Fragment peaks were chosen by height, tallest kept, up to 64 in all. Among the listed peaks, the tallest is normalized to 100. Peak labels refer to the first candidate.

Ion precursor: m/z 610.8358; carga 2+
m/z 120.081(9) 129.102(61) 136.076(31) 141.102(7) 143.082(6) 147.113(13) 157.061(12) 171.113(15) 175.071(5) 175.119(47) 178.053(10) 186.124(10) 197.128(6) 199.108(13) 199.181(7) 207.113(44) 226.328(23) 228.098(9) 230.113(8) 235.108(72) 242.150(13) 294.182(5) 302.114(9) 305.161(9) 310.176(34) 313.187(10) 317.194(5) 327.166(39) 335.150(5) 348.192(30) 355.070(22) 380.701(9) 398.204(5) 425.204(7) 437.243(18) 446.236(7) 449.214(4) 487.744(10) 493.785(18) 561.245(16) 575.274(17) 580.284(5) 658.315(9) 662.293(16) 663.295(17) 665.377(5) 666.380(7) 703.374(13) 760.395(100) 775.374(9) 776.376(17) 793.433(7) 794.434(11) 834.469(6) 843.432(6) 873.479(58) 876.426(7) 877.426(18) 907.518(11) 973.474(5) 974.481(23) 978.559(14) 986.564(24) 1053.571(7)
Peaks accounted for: 136.076 -> Imm-Y, 143.082 -> int AA, 171.113 -> int LG, 175.119 -> y1, 186.124 -> int GK, 207.113 -> a2, 235.108 -> b2, 317.194 -> y3, 348.192 -> b3, 380.701 -> y7²⁺, 437.243 -> y8²⁺, 446.236 -> y4, 493.785 -> y9²⁺, 575.274 -> y5, 703.374 -> y6, 760.395 -> y7, 873.479 -> y8, 986.564 -> y9
What it could be:
1) AYLLGKEEAAR, probability 99%
Modified residues: none | Mass error: +0.8 ppm | Protein: Sequestosome-1 (Sqstm1, O08623) | Order not fixed by the main ion series: A1-Y2

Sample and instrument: Sample from Rattus norvegicus. Experimental condition: strain: Brown Norway; material: visual cortex. The digesting enzyme was trypsin. The peptides were measured on Orbitrap Exploris 480.